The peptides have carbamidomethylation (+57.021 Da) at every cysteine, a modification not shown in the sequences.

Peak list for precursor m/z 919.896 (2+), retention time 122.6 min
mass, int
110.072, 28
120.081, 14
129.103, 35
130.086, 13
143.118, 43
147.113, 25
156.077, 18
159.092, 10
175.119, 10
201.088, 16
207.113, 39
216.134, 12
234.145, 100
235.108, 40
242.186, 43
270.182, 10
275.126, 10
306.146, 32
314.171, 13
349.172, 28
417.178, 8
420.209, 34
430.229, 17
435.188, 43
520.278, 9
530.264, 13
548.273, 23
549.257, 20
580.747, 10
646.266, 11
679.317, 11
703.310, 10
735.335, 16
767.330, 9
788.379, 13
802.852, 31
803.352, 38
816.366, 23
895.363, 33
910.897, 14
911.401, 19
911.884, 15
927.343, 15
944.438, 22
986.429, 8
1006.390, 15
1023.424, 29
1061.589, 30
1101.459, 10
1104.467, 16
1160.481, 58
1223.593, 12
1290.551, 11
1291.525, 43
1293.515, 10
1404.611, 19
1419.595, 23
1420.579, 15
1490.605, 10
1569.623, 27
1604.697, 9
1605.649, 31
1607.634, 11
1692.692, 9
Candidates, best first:
* SFAELMHQCWEADSK: 0.99
Matched intensity: 77% | Backbone bonds with an ion: 13 of 14 | Protein: Mitogen-activated protein kinase kinase kinase 20 (MAP3K20, A0A3Q2TWZ8) | Location: 234-248 | Precursor neutral mass: 1837.777 Da | Residues whose order the peaks leave open: S1-F2
Assignments:
* 234.145 = y2
* 1160.481 = y9
* 1291.525 = y10
* 435.188 = b4
* 235.108 = b2
* 207.113 = a2
* 803.352 = y13^2+i
* 129.103 = y1-H2O
* 420.209 = y4
* 895.363 = y7
* 306.146 = b3
* 802.852 = y13^2
* 1605.649 = b13
* 1023.424 = y8
* 110.072 = H immonium
* 349.172 = y3
* 147.113 = y1
* 1419.595 = b11
* 548.273 = b5
* 816.366 = b7
* 944.438 = b8
* 549.257 = y5
* 1404.611 = y11
* 911.401 = precursor-H2O^2+i
* 1104.467 = b9
* 201.088 = internal AE
* 735.335 = y6
* 1006.390 = y8-NH3
* 120.081 = F immonium
* 910.897 = precursor-H2O^2
* 314.171 = internal AEL
* 530.264 = b5-H2O
* 130.086 = y1-NH3
* 788.379 = a7
* 216.134 = y2-H2O
* 1290.551 = b10
* 646.266 = y10^2
* 679.317 = b6
* 580.747 = y9^2
* 159.092 = W immonium
* 1490.605 = b12
* 767.330 = y12^2
* 520.278 = a5
* 1604.697 = y13
* 1692.692 = b14
* 417.178 = b4-H2O

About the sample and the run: The sample: organism: Gallus gallus; fraction: high-pH fraction 7. The enzyme used for digestion was trypsin. Acquisition details: instrument Q Exactive, fragmentation HCD.